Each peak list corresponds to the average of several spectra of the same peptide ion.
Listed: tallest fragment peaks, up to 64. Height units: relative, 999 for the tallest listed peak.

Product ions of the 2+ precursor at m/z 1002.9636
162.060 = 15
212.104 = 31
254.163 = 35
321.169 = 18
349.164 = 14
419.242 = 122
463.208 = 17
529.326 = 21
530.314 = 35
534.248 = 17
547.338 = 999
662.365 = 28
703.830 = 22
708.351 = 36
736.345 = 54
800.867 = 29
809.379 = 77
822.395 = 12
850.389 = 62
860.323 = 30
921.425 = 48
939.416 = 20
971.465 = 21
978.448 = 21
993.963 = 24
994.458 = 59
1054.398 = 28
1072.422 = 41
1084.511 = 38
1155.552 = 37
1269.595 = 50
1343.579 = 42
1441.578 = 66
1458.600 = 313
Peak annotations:
ion	m/z
internal PN	212.104
internal PR	254.163
internal PNH	349.164
internal PNHN	463.208
y4-H2O	529.326
y4-NH3	530.314
y9-NH3²⁺	534.248
y4	547.338
y5	662.365
y12²⁺	703.830
a6	708.351
b6	736.345
y14-NH3²⁺	800.867
y14²⁺	809.379
a7	822.395
b7	850.389
b8	921.425
b9	978.448
p-H2O²⁺	993.963
p-NH3²⁺	994.458
y9	1084.511
y10	1155.552
y11	1269.595
b12	1343.579
b13-NH3	1441.578
b13	1458.600
Top candidate: Q(pyro)YLPNHNAGSYDDPRFK, probability 99%
Modifications: cyclisation to pyroglutamate on Q1
Monoisotopic mass: 2003.9126 Da
Explained intensity: 88%
Bonds covered: 8 of 16
From protein: Polyamine aminopropyltransferase (speE, P09158)
Protein positions: 119-135
Protein's organism: Escherichia coli
Residues the ladder does not order: Q1-L3, P4-N5, S10-D12, P14-K17

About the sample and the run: Species sampled: Escherichia coli. Peptide fragmentation: HCD.